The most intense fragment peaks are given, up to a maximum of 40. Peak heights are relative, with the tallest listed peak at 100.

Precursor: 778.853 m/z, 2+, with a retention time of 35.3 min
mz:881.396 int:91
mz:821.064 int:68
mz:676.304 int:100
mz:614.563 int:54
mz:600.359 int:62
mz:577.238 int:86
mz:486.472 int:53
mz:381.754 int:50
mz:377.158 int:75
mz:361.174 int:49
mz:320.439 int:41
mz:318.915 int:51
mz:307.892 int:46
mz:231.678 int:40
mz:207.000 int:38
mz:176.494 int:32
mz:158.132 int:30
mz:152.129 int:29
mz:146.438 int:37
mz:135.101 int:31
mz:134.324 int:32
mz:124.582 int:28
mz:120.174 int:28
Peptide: [Gln->pyro-Glu]-QQHAEVM[Oxidation]LSGGMGGR
Chance of being right: 40%
Lower-ranked matches: [Gln->pyro-Glu]-QQHAEVMLSGGM[Oxidation]GGR, 20%; another sequence or form, 40%
These differ only in where the modification sits.
Matched peaks, taking the likeliest candidate:
mz:881.396 int:91 (y9)
mz:821.064 int:68 (?)
mz:676.304 int:100 (b6)
mz:614.563 int:54 (?)
mz:600.359 int:62 (?)
mz:577.238 int:86 (b5)
mz:486.472 int:53 (?)
mz:381.754 int:50 (?)
mz:377.158 int:75 (b3)
mz:361.174 int:49 (?)
mz:320.439 int:41 (?)
mz:318.915 int:51 (?)
mz:307.892 int:46 (?)
mz:231.678 int:40 (?)
mz:207.000 int:38 (?)
mz:176.494 int:32 (?)
mz:158.132 int:30 (?)
mz:152.129 int:29 (?)
mz:146.438 int:37 (?)
mz:135.101 int:31 (?)
mz:134.324 int:32 (?)
mz:124.582 int:28 (?)
mz:120.174 int:28 (?)

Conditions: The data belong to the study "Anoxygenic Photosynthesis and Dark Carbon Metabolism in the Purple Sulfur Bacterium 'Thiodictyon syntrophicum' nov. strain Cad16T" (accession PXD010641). organism=Candidatus Thiodictyon syntrophicum str. Cad16. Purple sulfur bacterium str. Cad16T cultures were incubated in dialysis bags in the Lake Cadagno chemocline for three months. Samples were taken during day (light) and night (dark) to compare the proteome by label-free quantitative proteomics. The protease used was trypsin. The instrument in this experiment was Q Exactive; ions were fragmented by HCD.